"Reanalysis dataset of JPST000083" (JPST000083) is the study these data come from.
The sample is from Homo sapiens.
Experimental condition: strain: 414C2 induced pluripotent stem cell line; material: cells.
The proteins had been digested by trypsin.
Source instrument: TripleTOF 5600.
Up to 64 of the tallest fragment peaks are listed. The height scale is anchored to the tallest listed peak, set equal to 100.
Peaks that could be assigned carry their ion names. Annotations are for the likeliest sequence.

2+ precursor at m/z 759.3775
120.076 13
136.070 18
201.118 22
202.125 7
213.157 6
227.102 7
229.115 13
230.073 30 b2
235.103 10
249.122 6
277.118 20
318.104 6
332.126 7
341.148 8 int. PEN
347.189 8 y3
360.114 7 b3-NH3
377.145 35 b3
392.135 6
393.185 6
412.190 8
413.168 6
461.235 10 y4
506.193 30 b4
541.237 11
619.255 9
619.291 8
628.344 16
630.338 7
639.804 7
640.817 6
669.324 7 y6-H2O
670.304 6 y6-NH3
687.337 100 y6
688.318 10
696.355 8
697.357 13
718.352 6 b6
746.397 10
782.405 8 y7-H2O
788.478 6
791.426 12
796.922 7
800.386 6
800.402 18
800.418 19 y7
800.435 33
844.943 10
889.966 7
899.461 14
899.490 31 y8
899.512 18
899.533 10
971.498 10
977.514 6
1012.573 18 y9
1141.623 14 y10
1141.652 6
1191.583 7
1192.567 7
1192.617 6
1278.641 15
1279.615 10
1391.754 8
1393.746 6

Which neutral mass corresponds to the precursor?
(m/z − 1.00728) × 2 = 1516.740 Da.

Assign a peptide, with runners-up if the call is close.
NDFEIVLPENAEK (99%)

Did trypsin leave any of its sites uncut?
It has none.

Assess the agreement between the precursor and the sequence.
Error in ppm: -0.3 (calculated m/z 759.3777).

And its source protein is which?
Cell division cycle 5-like protein (CDC5L, Q99459), residues 488 to 500.

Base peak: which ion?
The m/z 687.337 peak is y6, meaning the last 6 residues (PENAEK), charge 1+.